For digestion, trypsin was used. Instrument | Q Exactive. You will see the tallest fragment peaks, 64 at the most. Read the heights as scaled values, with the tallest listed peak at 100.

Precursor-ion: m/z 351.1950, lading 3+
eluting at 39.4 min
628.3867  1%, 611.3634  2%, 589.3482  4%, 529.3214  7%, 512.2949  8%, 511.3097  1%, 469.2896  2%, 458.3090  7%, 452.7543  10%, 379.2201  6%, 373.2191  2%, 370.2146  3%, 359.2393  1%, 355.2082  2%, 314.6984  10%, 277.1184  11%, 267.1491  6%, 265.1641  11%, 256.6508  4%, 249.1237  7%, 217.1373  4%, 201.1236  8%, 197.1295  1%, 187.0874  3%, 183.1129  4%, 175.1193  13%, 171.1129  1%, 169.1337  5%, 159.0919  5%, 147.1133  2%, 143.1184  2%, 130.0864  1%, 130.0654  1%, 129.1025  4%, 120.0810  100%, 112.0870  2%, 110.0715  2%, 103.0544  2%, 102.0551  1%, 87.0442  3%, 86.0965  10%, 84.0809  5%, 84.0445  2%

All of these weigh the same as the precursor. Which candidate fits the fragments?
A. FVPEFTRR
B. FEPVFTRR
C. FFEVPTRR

C fits best. b and y ions matched to peaks: 2 for A, 3 for B and 7 for C.

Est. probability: 0.99
Matched peaks: 84.0445 [immonium E-H2O] | 102.0551 [immonium E] | 112.0870 [immonium R-NH3] | 120.0810 [immonium F] | 169.1337 [int VP-CO] | 175.1193 [y1] | 197.1295 [int VP] | 249.1237 [int FE-CO] | 256.6508 [y4-NH3^2] | 265.1641 [y4^2] | 267.1491 [a2] | 277.1184 [int FE] | 314.6984 [y5^2] | 355.2082 [int PTR] | 370.2146 [y6-H2O^2] | 379.2201 [y6^2] | 452.7543 [y7^2] | 511.3097 [y4-H2O] | 512.2949 [y4-NH3] | 529.3214 [y4] | 611.3634 [y5-NH3] | 628.3867 [y5]